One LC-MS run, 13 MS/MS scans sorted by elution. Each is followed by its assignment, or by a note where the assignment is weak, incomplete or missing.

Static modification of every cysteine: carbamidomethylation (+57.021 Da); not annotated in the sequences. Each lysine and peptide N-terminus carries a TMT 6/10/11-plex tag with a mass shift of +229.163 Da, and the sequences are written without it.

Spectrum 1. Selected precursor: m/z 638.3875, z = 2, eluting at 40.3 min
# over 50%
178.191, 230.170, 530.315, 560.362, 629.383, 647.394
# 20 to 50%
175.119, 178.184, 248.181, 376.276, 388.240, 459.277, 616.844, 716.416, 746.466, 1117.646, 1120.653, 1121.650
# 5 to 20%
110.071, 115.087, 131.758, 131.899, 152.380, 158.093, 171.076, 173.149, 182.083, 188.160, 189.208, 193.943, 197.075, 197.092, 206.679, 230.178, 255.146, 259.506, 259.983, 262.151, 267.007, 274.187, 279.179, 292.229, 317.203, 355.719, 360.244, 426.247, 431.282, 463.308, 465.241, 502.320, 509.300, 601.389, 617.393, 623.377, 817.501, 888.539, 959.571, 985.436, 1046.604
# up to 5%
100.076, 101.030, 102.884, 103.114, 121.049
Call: SAAAVSPSK
Match confidence: 99%
Modifications: only the fixed ones | Bond coverage: 8 of 8 | Precursor neutral mass: 1274.760 Da
Peak identities: 230.170 (cleaved tag) | 317.203 (b1) | 360.244 (a2) | 376.276 (y1) | 388.240 (b2) | 431.282 (a3) | 459.277 (b3) | 463.308 (y2) | 502.320 (a4) | 530.315 (b4) | 560.362 (y3) | 601.389 (a5) | 629.383 (b5) | 647.394 (y4) | 716.416 (b6) | 746.466 (y5) | 817.501 (y6) | 888.539 (y7) | 959.571 (y8)

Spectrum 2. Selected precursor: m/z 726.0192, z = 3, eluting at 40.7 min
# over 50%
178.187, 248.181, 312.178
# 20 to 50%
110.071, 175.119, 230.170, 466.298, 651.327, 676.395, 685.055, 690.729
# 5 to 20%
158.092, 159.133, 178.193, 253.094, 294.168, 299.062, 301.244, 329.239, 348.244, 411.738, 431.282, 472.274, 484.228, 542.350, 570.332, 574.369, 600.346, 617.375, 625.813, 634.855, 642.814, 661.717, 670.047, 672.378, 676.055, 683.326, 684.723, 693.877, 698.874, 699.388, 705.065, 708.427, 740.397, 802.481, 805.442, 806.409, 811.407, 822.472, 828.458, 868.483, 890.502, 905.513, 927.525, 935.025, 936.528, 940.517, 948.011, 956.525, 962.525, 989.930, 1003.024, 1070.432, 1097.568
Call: VHLENM(+15.99)GSHDIVDGN(+0.98)HR
Match confidence: 90%
Alternatives: VHLENMGSH(+15.99)DIVDGN(+0.98)HR - 10%
Modifications: oxidation on M6 and deamidation on N15 | Bond coverage: 9 of 16 | Precursor neutral mass: 2175.036 Da
Peak identities, assuming the first: 110.071 (immonium H) | 158.092 (y1-NH3) | 175.119 (y1) | 230.170 (cleaved tag) | 294.168 (y2-H2O) | 301.244 (a1) | 312.178 (y2) | 329.239 (b1) | 411.738 (b5++) | 466.298 (b2) | 484.228 (y4) | 625.813 (b9++) | 683.326 (b10++) | 708.427 (b4) | 805.442 (b5-NH3) | 811.407 (y7) | 822.472 (b5) | 962.525 (b7-CH4SO)

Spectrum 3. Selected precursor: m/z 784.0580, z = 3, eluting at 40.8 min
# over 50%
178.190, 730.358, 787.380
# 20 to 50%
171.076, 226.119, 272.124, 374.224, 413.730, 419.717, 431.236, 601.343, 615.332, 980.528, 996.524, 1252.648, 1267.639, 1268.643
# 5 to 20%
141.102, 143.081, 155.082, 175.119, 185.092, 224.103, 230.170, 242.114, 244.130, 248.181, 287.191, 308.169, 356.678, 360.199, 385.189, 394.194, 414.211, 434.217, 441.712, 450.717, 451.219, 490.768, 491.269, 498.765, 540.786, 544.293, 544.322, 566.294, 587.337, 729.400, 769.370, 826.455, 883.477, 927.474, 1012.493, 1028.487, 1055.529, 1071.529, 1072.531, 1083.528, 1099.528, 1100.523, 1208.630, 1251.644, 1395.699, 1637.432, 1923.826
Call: GSP(+15.99)GADGPAGAP(+15.99)GTP(+15.99)GPQGIAGQR
Match confidence: 75%
Precursor neutral mass: 2349.152 Da
Peak identities: 143.081 (P(+15.99)G-CO internal) | 155.082 (GP internal) | 171.076 (P(+15.99)G internal) | 175.119 (y1) | 185.092 (AP(+15.99) internal) | 226.119 (PQ internal) | 230.170 (cleaved tag) | 242.114 (P(+15.99)GA internal) | 272.124 (P(+15.99)GT internal) | 287.191 (b1) | 360.199 (y3) | 374.224 (b2) | 413.730 (y8++) | 414.211 (y4-NH3) | 431.236 (y4) | 498.765 (y10++) | 544.293 (b4) | 544.322 (y5) | 566.294 (P(+15.99)GPQGI internal) | 587.337 (a5) | 601.343 (y6) | 615.332 (b5) | 729.400 (y7) | 730.358 (b6) | 769.370 (b7-H2O) | 787.380 (b7) | 826.455 (y8) | 883.477 (y9) | 996.524 (y10) | 1012.493 (b10) | 1055.529 (a11) | 1083.528 (b11) | 1267.639 (y13) | 1268.643 (y13 isotope) | 1395.699 (y15)

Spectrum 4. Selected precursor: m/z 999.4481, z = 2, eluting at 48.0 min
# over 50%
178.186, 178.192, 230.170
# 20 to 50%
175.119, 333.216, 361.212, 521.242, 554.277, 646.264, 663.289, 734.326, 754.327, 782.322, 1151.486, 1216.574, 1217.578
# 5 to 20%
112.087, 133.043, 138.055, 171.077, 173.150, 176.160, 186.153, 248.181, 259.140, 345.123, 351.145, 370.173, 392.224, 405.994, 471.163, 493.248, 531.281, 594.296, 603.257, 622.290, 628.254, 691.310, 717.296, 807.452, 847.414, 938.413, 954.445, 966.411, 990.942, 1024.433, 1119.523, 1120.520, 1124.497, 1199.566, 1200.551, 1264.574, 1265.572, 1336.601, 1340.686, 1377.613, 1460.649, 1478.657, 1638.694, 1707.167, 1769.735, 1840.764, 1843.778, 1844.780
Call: MCTCPSGQIAPSCGSR
Match confidence: 99%
Modifications: only the fixed ones | Bond coverage: 10 of 15 | Precursor neutral mass: 1996.882 Da
Peak identities: 112.087 (immonium R-NH3) | 133.043 (immonium C(cam)) | 175.119 (y1) | 230.170 (cleaved tag) | 333.216 (a1) | 345.123 (CPS internal) | 361.212 (b1) | 370.173 (PSGQ internal) | 493.248 (a2) | 521.242 (b2) | 594.296 (a3) | 622.290 (b3) | 646.264 (y6-NH3) | 663.289 (y6) | 717.296 (y7-NH3) | 734.326 (y7) | 754.327 (a4) | 782.322 (b4) | 847.414 (y8) | 938.413 (a6) | 966.411 (b6) | 990.942 (prec-NH3++) | 1119.523 (y11) | 1151.486 (b8) | 1216.574 (y12) | 1264.574 (b9) | 1265.572 (b9 isotope)

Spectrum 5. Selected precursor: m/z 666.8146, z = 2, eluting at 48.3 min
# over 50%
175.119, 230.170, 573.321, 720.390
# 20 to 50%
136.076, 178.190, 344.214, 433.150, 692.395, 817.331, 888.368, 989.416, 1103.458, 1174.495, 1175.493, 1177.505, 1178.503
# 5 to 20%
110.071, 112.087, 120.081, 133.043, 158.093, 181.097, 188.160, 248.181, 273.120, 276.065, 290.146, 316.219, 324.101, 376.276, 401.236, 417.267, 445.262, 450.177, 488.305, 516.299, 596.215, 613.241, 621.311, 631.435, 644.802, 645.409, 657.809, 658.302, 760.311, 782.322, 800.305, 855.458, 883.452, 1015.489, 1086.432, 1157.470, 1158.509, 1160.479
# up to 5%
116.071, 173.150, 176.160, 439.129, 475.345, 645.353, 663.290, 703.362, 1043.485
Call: NTAGFYCDR
Match confidence: 99%
Modifications: only the fixed ones | Bond coverage: 8 of 8 | Precursor neutral mass: 1331.615 Da
Peak identities: 112.087 (immonium R-NH3) | 120.081 (immonium F) | 133.043 (immonium C(cam)) | 136.076 (immonium Y) | 158.093 (y1-NH3) | 175.119 (y1) | 230.170 (cleaved tag) | 273.120 (y2-NH3) | 276.065 (CD internal) | 290.146 (y2) | 316.219 (a1) | 324.101 (YC internal) | 344.214 (b1) | 417.267 (a2) | 433.150 (y3-NH3) | 439.129 (YCD internal) | 445.262 (b2) | 450.177 (y3) | 488.305 (a3) | 516.299 (b3) | 573.321 (b4) | 596.215 (y4-NH3) | 613.241 (y4) | 657.809 (prec-H2O++) | 658.302 (prec-NH3++) | 692.395 (a5) | 703.362 (b5-NH3) | 720.390 (b5) | 760.311 (y5) | 800.305 (y6-NH3) | 817.331 (y6) | 855.458 (a6) | 883.452 (b6) | 888.368 (y7) | 989.416 (y8) | 1015.489 (a7) | 1043.485 (b7) | 1158.509 (b8)

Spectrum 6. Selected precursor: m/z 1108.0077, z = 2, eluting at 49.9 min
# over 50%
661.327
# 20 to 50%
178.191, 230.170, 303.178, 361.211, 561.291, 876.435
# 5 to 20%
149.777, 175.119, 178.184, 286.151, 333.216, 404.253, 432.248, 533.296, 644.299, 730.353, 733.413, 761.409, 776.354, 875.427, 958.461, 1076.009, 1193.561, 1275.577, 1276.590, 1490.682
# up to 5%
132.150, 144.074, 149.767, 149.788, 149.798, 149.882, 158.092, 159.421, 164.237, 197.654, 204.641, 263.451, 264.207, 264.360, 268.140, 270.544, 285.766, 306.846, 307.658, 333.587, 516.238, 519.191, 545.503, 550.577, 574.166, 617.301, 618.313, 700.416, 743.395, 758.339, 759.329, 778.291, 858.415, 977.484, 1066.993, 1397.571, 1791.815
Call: MAETVDTSEM(+15.99)VN(+0.98)GATEQR
Match confidence: 90%
Modifications: oxidation on M10 and deamidation on N12 | Bond coverage: 12 of 17 | Precursor neutral mass: 2214.001 Da
Peak identities: 158.092 (y1-NH3) | 175.119 (y1) | 230.170 (cleaved tag) | 286.151 (y2-NH3) | 303.178 (y2) | 333.216 (a1) | 361.211 (b1) | 404.253 (a2) | 432.248 (b2) | 516.238 (y4-NH3) | 533.296 (a3) | 561.291 (b3) | 644.299 (y6-NH3) | 661.327 (y6) | 733.413 (a5) | 743.395 (b5-H2O) | 758.339 (y7-H2O) | 759.329 (y7-NH3) | 761.409 (b5) | 776.354 (y7) | 875.427 (y8) | 876.435 (b6) | 958.461 (y9-CH4SO) | 977.484 (b7) | 1076.009 (prec-CH4SO++) | 1193.561 (b9) | 1275.577 (y12-CH4SO) | 1276.590 (b10-CH4SO) | 1490.682 (b12-CH4SO)

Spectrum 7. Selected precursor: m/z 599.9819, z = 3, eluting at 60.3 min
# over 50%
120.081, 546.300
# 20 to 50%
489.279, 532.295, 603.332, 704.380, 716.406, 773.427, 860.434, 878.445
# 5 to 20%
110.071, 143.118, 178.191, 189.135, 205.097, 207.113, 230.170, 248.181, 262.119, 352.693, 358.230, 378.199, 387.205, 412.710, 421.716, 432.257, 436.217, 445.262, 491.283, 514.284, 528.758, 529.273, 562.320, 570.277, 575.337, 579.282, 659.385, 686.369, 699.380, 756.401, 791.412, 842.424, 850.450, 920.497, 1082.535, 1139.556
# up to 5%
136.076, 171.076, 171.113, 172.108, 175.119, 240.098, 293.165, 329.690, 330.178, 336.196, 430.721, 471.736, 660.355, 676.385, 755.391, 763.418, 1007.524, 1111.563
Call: QSSATSSFGGLGGGSVR(+14.02)
Match confidence: 90%
Modifications: methylation on R17 | Bond coverage: 14 of 16 | Precursor neutral mass: 1796.924 Da
Peak identities: 120.081 (immonium F) | 143.118 (GL-CO internal) | 171.113 (GL internal) | 172.108 (y1-NH3) | 189.135 (y1) | 205.097 (FG internal) | 230.170 (cleaved tag) | 262.119 (FGG internal) | 358.230 (b1) | 432.257 (y4) | 445.262 (b2) | 489.279 (y5) | 514.284 (b3-H2O) | 529.273 (y6-NH3) | 532.295 (b3) | 546.300 (y6) | 575.337 (a4) | 603.332 (b4) | 659.385 (y7) | 676.385 (a5) | 686.369 (b5-H2O) | 699.380 (y8-NH3) | 704.380 (b5) | 716.406 (y8) | 756.401 (y9-NH3) | 763.418 (a6) | 773.427 (y9) | 791.412 (b6) | 850.450 (a7) | 860.434 (b7-H2O) | 878.445 (b7) | 920.497 (y10) | 1007.524 (y11) | 1082.535 (b9) | 1111.563 (a10) | 1139.556 (b10)

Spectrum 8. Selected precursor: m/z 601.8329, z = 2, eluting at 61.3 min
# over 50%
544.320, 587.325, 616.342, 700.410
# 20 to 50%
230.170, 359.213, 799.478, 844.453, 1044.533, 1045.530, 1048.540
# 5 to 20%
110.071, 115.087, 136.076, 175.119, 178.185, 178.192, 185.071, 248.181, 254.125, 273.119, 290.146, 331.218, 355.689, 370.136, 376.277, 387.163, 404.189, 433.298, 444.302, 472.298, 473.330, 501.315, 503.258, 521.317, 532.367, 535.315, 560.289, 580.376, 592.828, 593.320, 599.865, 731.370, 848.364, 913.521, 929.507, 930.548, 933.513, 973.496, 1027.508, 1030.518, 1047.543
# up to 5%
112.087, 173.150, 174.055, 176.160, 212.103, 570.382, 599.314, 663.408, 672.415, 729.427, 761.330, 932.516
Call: EIDLVNRD
Match confidence: 99%
Modifications: only the fixed ones | Bond coverage: 7 of 7 | Precursor neutral mass: 1201.651 Da
Peak identities: 112.087 (immonium R-NH3) | 230.170 (cleaved tag) | 273.119 (y2-NH3) | 290.146 (y2) | 331.218 (a1) | 359.213 (b1) | 387.163 (y3-NH3) | 404.189 (y3) | 444.302 (a2) | 472.298 (b2) | 503.258 (y4) | 535.315 (b7++) | 587.325 (b3) | 592.828 (prec-H2O++) | 593.320 (prec-NH3++) | 599.314 (y5-NH3) | 616.342 (y5) | 672.415 (a4) | 700.410 (b4) | 731.370 (y6) | 799.478 (b5) | 844.453 (y7) | 913.521 (b6)

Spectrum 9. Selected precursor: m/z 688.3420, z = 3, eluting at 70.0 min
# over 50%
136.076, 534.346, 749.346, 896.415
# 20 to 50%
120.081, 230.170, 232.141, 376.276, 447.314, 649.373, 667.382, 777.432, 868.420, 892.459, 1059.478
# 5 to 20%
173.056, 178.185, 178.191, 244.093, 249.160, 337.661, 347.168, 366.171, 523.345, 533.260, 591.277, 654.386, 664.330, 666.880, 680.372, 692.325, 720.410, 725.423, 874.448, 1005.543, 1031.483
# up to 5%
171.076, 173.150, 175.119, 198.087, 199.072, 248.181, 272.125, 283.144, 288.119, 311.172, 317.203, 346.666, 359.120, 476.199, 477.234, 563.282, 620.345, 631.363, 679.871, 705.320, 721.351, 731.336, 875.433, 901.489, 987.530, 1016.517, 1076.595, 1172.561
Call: SCNTGFYLNGADSAK
Match confidence: 90%
Modifications: only the fixed ones | Bond coverage: 14 of 14 | Precursor neutral mass: 2062.004 Da
Peak identities: 120.081 (immonium F) | 136.076 (immonium Y) | 230.170 (cleaved tag) | 244.093 (GAD internal) | 317.203 (b1) | 376.276 (y1) | 447.314 (y2) | 477.234 (b2) | 534.346 (y3) | 563.282 (a3) | 591.277 (b3) | 631.363 (y4-H2O) | 649.373 (y4) | 664.330 (a4) | 692.325 (b4) | 720.410 (y5) | 721.351 (a5) | 731.336 (b5-H2O) | 749.346 (b5) | 777.432 (y6) | 868.420 (a6) | 874.448 (y7-NH3) | 896.415 (b6) | 987.530 (y8-NH3) | 1031.483 (a7) | 1059.478 (b7) | 1172.561 (b8)

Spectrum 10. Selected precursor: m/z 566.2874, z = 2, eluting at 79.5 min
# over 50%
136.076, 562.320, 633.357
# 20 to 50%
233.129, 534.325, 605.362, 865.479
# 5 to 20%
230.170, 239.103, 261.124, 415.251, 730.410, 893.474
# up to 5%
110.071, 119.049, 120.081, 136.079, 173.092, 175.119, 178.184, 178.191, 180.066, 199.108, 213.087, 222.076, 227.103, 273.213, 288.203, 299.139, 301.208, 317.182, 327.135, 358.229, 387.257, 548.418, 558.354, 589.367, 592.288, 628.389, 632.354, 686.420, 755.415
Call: AGGFAPYYG
Match confidence: 99%
Modifications: only the fixed ones | Bond coverage: 7 of 8 | Precursor neutral mass: 1130.560 Da
Peak identities: 120.081 (immonium F) | 136.076 (immonium Y) | 230.170 (cleaved tag) | 233.129 (PY-CO internal) | 239.103 (y2) | 261.124 (PY internal) | 273.213 (a1) | 299.139 (YY-CO internal) | 301.208 (b1) | 327.135 (YY internal) | 358.229 (b2) | 387.257 (a3) | 415.251 (b3) | 534.325 (a4) | 562.320 (b4) | 605.362 (a5) | 633.357 (b5) | 730.410 (b6) | 865.479 (a7) | 893.474 (b7)

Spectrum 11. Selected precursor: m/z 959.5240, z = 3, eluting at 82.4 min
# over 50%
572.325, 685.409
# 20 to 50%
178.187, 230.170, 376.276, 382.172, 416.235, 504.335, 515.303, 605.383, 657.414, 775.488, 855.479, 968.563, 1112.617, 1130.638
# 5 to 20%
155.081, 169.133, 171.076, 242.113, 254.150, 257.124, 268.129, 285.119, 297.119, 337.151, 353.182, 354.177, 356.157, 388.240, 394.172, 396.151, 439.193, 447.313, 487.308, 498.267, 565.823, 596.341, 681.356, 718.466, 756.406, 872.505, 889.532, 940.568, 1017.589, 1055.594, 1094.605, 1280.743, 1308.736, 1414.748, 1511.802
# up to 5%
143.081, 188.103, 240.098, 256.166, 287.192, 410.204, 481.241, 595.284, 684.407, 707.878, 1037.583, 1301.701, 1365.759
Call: GEVGLP(+15.99)GLSGPVGPP(+15.99)GNP(+15.99)GANGLTGAK
Match confidence: 75%
Precursor neutral mass: 2875.550 Da
Peak identities: 143.081 (P(+15.99)G-CO internal) | 155.081 (GP internal) | 171.076 (P(+15.99)G internal) | 230.170 (cleaved tag) | 242.113 (SGP internal) | 254.150 (GPV internal) | 268.129 (GPP(+15.99) internal) | 285.119 (P(+15.99)GN internal) | 287.192 (b1) | 356.157 (NP(+15.99)GA internal) | 376.276 (y1) | 382.172 (PP(+15.99)GN internal) | 416.235 (b2) | 447.313 (y2) | 487.308 (a3) | 504.335 (y3) | 515.303 (b3) | 565.823 (y10++) | 572.325 (b4) | 605.383 (y4) | 657.414 (a5) | 685.409 (b5) | 707.878 (y13++) | 718.466 (y5) | 756.406 (y14++) | 775.488 (y6) | 855.479 (b7) | 872.505 (y7-NH3) | 889.532 (y7) | 940.568 (a8) | 968.563 (b8) | 1017.589 (y9) | 1037.583 (b9-H2O) | 1055.594 (b9) | 1094.605 (b10-H2O) | 1112.617 (b10) | 1130.638 (y10) | 1280.743 (a12) | 1301.701 (y12) | 1308.736 (b12) | 1365.759 (b13) | 1414.748 (y13) | 1511.802 (y14)

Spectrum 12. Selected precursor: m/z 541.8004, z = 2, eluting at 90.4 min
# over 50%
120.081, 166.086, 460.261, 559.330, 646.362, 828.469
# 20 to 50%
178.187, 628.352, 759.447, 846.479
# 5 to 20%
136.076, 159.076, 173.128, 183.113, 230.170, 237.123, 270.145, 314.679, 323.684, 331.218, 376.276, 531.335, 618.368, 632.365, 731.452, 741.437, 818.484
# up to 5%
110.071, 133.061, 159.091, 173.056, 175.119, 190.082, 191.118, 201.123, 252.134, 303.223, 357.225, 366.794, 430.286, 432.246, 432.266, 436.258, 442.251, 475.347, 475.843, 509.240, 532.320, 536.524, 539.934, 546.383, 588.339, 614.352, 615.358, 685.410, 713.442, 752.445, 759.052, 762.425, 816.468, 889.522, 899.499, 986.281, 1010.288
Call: TEVSLSAF
Match confidence: 99%
Modifications: only the fixed ones | Bond coverage: 7 of 7 | Precursor neutral mass: 1081.586 Da
Peak identities: 120.081 (immonium F) | 159.076 (SA internal) | 166.086 (y1) | 173.128 (SL-CO internal) | 183.113 (SL-H2O internal) | 201.123 (SL internal) | 230.170 (cleaved tag) | 237.123 (y2) | 303.223 (a1) | 331.218 (b1) | 432.266 (a2) | 442.251 (b2-H2O) | 460.261 (b2) | 531.335 (a3) | 559.330 (b3) | 618.368 (a4) | 628.352 (b4-H2O) | 646.362 (b4) | 731.452 (a5) | 741.437 (b5-H2O) | 759.447 (b5) | 818.484 (a6) | 828.469 (b6-H2O) | 846.479 (b6) | 899.499 (b7-H2O)

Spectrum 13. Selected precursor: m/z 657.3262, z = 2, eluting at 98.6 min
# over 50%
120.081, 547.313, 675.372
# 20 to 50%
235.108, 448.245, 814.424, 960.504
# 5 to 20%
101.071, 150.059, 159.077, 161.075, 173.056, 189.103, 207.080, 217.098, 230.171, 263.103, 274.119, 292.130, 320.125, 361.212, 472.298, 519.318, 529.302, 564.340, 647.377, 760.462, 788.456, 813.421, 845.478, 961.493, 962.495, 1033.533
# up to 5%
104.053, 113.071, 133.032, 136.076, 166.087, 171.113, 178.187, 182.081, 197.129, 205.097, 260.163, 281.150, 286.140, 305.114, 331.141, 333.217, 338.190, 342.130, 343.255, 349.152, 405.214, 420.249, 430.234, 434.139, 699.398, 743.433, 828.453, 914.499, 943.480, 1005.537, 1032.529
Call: MSVQLGN(+0.98)FGM
Match confidence: 99%
Modifications: deamidation on N7 | Bond coverage: 9 of 9 | Precursor neutral mass: 1312.638 Da
Peak identities: 101.071 (immonium Q) | 104.053 (immonium M) | 120.081 (immonium F) | 150.059 (y1) | 171.113 (LG internal) | 173.056 (GN(+0.98) internal) | 205.097 (FG internal) | 207.080 (y2) | 230.171 (cleaved tag) | 235.108 (N(+0.98)F-CO internal) | 263.103 (N(+0.98)F internal) | 286.140 (LGN(+0.98) internal) | 320.125 (GN(+0.98)F internal) | 333.217 (a1) | 361.212 (b1) | 420.249 (a2) | 430.234 (b2-H2O) | 448.245 (b2) | 519.318 (a3) | 529.302 (b3-H2O) | 547.313 (b3) | 647.377 (a4) | 675.372 (b4) | 760.462 (a5) | 788.456 (b5) | 828.453 (b6-NH3) | 845.478 (b6) | 943.480 (b7-NH3) | 960.504 (b7)

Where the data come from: Species sampled: Homo sapiens. Protein digestion was performed with trypsin. How were the spectra acquired? On Q Exactive, using HCD.